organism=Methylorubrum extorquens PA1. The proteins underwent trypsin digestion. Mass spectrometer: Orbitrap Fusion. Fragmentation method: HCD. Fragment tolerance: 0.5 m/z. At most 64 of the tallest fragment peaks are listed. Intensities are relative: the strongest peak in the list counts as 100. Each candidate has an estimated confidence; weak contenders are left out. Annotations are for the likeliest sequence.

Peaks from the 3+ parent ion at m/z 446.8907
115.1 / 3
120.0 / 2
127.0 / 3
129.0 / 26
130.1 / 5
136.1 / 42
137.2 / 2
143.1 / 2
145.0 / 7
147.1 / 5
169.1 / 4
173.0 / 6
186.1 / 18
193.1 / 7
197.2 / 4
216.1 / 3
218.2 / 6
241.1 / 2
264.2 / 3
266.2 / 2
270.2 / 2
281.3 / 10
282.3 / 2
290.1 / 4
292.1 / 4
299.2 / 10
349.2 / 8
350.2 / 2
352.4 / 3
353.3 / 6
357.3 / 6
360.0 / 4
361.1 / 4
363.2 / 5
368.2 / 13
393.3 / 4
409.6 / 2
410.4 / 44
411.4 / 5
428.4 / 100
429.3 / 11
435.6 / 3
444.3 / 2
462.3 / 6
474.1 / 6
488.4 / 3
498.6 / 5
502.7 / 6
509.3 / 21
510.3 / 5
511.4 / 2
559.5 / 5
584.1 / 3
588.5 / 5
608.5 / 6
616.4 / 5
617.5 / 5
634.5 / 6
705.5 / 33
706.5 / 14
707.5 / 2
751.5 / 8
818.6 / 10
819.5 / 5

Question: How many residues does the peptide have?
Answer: Number of residues: 12.

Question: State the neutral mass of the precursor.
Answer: M = (m/z − 1.00728) × 3 = 1337.650 Da.

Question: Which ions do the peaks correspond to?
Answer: {"y1": 147.1, "y2": 218.2, "y3": 349.2, "y4": 509.3, "y5": 608.5, "y6": 705.5, "y6²⁺": 353.3, "y7": 818.6, "b2": 173.0, "b4": 393.3, "b6": 634.5, "y1-H2O": 129.0, "imm. Y": 136.1, "y3+i": 350.2, "y4+i": 510.3, "y6+i": 706.5, "y7+i": 819.5}

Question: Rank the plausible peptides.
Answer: DGYGKLPVC(+57.02)MAK - very high, 99%

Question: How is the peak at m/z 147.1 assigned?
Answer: The signal at m/z 147.1 corresponds to y1, namely the last residue (K), charge 1+.

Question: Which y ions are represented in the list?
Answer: y1, y2, y3, y4, y5, y6 and y7.